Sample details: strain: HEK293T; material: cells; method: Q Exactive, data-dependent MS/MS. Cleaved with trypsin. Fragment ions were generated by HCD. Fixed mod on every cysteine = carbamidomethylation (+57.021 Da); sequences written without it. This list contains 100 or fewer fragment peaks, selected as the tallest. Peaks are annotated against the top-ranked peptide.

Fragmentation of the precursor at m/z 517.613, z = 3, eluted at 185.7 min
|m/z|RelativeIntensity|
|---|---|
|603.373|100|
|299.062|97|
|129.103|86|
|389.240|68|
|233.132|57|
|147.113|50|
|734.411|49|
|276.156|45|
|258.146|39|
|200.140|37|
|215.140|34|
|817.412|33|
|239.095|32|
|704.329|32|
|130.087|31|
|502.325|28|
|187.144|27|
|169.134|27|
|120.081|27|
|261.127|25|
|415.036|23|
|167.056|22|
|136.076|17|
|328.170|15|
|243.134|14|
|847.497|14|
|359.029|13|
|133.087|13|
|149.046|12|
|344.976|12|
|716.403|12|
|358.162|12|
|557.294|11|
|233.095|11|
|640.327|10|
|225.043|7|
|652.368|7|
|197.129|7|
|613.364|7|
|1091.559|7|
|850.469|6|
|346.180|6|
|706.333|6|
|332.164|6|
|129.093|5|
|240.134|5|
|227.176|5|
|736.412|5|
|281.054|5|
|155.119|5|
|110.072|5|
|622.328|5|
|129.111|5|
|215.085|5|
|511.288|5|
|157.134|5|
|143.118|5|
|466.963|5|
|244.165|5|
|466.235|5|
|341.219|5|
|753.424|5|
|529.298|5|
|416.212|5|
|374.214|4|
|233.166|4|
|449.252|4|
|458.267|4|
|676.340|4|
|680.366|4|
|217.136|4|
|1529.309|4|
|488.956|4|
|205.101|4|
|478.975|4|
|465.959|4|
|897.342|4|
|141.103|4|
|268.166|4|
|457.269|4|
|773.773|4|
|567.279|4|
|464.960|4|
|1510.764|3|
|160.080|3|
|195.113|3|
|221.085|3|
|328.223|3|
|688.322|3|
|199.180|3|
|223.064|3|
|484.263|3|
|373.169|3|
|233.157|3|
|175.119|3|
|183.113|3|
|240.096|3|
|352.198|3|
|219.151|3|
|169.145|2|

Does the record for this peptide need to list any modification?
Yes - oxidation on M1.

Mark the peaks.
{"129.103": "y1-H2O", "130.087": "y1-NH3", "147.113": "y1", "187.144": "int(TI-CO)", "197.129": "b2-CH4SO", "199.180": "int(IL-CO)", "200.140": "int(AK)", "205.101": "int(MT-CO)", "215.085": "int(MT-H2O)", "215.140": "int(TI)", "227.176": "int(IL)", "233.095": "int(MT)", "233.132": "a2", "243.134": "int(EL)", "258.146": "y2-H2O", "261.127": "b2", "268.166": "b3-CH4SO", "276.156": "y2", "328.170": "int(LMT-H2O)", "328.223": "int(TIL)", "332.164": "b3", "346.180": "int(LMT)", "358.162": "int(DEL)", "389.240": "y3", "457.269": "int(TILE)", "502.325": "y4", "511.288": "b5-CH4SO", "603.373": "y5", "640.327": "b6-CH4SO", "704.329": "b6", "716.403": "y6-H2O", "734.411": "y6", "817.412": "b7", "847.497": "y7", "1091.559": "y9"}

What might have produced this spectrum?
M(ox)LAKDELMTILEK - 99%

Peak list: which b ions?
b2, b3, b6 and b7.